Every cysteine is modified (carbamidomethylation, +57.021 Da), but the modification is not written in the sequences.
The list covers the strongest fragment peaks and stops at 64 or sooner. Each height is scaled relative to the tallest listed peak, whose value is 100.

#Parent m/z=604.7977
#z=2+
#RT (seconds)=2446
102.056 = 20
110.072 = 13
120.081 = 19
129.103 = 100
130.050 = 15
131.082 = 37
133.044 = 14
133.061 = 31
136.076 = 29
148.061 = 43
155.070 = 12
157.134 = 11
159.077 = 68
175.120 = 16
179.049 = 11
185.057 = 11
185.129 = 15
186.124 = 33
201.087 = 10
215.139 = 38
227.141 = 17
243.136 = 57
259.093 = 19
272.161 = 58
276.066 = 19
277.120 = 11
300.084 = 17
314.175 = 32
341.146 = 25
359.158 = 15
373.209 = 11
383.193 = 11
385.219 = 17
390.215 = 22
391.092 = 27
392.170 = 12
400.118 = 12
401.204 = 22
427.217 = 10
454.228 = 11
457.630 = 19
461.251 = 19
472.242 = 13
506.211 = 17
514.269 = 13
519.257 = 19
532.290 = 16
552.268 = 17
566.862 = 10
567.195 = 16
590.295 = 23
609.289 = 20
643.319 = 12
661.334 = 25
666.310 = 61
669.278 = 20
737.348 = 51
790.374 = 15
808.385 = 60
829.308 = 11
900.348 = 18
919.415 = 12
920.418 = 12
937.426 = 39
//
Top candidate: SAIEAAGGKFEE
P(correct): 0.99
Not ruled out: n/a
Monoisotopic mass: 1207.5721 Da | Precursor mass error: +7.2 ppm | Intensity explained: 55% | Backbone bonds with an ion: 8 of 11 | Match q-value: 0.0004
Fragment matches:
imm E	102.06
imm F	120.08
y1-H2O	130.05
a2	131.08
y1	148.06
int AI-CO	157.13
b2	159.08
int AI	185.13
int GK	186.12
int EA	201.09
int IE-CO	215.14
int IE	243.14
y2-H2O	259.09
b3	272.16
int FE	277.12
a4	373.21
b4-H2O	383.19
int GGKF	390.22
b4	401.20
b5-H2O	454.23
b5	472.24
y4	552.27
y5	609.29
y6	666.31
y7	737.35
y8-H2O	790.37
y8	808.39
y9-H2O	919.42
y9-H2O+i	920.42
y9	937.43

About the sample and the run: Digest: trypsin. The spectra come from Q Exactive, and fragmentation was by HCD.